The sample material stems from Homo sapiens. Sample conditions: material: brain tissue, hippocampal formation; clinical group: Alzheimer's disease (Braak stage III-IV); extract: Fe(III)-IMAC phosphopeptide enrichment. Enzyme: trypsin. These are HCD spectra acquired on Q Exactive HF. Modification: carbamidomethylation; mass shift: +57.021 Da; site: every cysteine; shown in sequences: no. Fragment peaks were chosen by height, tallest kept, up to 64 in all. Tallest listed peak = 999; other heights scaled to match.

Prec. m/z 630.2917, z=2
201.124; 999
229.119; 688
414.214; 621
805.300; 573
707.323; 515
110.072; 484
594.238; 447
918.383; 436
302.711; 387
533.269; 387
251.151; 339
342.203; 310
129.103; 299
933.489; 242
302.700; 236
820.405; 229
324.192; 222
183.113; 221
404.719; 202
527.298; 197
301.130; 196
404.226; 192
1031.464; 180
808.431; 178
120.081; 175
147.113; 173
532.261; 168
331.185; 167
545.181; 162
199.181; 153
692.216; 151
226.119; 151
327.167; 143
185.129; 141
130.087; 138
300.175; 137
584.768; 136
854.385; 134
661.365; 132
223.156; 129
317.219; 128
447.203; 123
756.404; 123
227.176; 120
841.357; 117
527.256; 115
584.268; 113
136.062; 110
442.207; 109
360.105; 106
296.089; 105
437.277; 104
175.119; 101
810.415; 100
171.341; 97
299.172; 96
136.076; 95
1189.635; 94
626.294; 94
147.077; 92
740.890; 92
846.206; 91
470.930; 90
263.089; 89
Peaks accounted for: a2 at 201.124 | b2 at 229.119 | y6 at 805.300 | y6-H3PO4 at 707.323 | y5-H3PO4 at 594.238 | y7 at 918.383 | b3 at 342.203 | y1-H2O at 129.103 | y8-H3PO4 at 933.489 | y7-H3PO4 at 820.405 | b3-H2O at 324.192 | y8 at 1031.464 | y1 at 147.113 | y4 at 545.181 | LL-CO internal at 199.181 | y5 at 692.216 | y1-NH3 at 130.087 | y7-CH4SO at 854.385 | y4-H3PO4 at 447.203 | LL internal at 227.176 | b4-H2O at 437.277
Possible peptides:
1. EVLLLM[Oxidation]S[Phospho]ACK: 0.99
Mods: oxidation on M6 and phosphorylation on S7
Calculated mass: 1258.5702 Da
Precursor mass error: -1.1 ppm
Bond coverage: 6 of 9
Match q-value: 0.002
Protein match: Synaptoporin (SYNPR, Q8TBG9)
Position in protein: 150-159